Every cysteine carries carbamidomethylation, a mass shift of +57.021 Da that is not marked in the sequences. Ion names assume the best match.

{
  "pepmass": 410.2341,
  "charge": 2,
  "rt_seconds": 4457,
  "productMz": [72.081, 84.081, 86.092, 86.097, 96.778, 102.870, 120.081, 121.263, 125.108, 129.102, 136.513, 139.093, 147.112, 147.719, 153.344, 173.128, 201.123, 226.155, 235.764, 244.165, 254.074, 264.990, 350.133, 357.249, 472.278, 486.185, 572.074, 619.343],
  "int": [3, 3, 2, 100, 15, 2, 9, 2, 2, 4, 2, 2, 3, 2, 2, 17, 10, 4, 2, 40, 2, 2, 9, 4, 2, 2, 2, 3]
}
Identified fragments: y1 +K at 147.11, y2 +P at 244.17, y3 +L at 357.25, y4 +D at 472.28, y5 +F at 619.34, b2 +LS at 201.12, y1-H2O at 129.10, y2-H2O at 226.16, a2 at 173.13, internal SFD at 350.13, imm K-NH3 at 84.08, imm L/I at 86.10, imm F at 120.08
Interpretation: LSFDLPK
Match probability: 0.99
Competing matches: nothing close
Modifications: none; Formula: C39H62N8O11; Precursor error: -0.2 ppm; Backbone bonds with an ion: 5 of 6; Organism: Bacillus subtilis; Observed mass: 818.454 Da

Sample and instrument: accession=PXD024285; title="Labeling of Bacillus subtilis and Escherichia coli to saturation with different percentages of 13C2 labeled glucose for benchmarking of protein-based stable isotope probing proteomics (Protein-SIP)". The study's record names Escherichia coli and Bacillus subtilis subsp. subtilis 6051-HGW. Cell pellets lysed in SDS/DTT buffer at 95 °C, FASP tryptic digestion; 400-800 ng peptides on C18 precolumn and 50 cm PepMap C18 column, 140 min gradient, Q Exactive Plus, MS1 resolution 70,000, data-dependent MS/MS. Experimental condition: strain: ATCC 6051; material: cells; medium: Bacillus minimal medium with glucose; treatment: glucose-2-13C labeling; dose: 0% 13C2 glucose (natural abundance). Protease used: trypsin. Instrument used: Q Exactive Plus. Fragmentation used: HCD.